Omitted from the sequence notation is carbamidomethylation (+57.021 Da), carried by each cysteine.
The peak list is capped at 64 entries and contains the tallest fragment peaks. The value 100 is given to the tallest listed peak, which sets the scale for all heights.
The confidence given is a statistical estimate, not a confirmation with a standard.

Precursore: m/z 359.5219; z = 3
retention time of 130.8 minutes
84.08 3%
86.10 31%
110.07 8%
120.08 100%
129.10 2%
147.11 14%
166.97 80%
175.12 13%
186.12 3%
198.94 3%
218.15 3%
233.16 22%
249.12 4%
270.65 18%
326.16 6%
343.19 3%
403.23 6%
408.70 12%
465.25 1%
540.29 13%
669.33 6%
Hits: {"FLFEHLDR": "99%"}
Mods: none
Theoretical neutral mass: 1075.5451 Da
Precursor mass error: -1.1 ppm
Matched intensity: 67%
Backbone bonds with an ion: 6 of 7
Protein: Hydroxypyruvate isomerase (hyi, Q88F02)
Protein positions: 223-230
Species: Pseudomonas putida
Measured neutral mass: 1075.544 Da
Order not shown by the fragments: L6-D7
Peak labels:
ion	m/z
Imm-L/I	86.10
Imm-H	110.07
Imm-F	120.08
y1	175.12
a2	233.16
y4^2	270.65
y5-H2O^2	326.16
y3	403.23
y6^2	408.70
y7^2	465.25
y4	540.29
y5	669.33

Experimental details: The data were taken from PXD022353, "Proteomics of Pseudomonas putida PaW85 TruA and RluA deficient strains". Taxon: Pseudomonas putida KT2440. Sample details: strain: PaW85 (KT2440 isogenic); material: whole cells; genotype: rluA deletion; medium: M9 glucose + casamino acids; time: mid-log phase. The protein sample was treated with trypsin for digestion. The instrument used was LTQ Orbitrap XL.